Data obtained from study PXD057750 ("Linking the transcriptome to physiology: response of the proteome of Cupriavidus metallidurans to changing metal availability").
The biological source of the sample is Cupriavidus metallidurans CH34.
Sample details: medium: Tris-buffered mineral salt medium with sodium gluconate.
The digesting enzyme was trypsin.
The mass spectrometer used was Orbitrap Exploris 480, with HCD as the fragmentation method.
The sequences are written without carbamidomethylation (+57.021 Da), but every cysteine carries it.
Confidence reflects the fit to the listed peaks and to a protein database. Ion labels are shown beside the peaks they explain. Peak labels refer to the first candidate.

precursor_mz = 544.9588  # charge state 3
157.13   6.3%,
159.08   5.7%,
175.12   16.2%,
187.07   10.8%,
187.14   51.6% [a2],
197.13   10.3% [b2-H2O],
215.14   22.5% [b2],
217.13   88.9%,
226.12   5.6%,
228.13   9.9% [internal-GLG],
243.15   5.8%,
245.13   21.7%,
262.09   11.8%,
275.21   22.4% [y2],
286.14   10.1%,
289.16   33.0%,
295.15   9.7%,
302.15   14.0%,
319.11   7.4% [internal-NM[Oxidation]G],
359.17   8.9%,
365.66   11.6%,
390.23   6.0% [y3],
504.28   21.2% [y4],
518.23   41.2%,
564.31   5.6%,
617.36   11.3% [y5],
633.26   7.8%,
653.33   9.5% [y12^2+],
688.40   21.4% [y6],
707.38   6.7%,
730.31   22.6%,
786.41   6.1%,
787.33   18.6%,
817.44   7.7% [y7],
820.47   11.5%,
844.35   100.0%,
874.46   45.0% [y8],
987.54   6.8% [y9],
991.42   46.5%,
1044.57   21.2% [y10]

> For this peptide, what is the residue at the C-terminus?
Lysine [K].

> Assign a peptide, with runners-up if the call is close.
  ITLNM[Oxidation]GLGEAINDKK [high]

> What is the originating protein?
Large ribosomal subunit protein uL5 (rplE, Q1LI49), residues 35 to 49.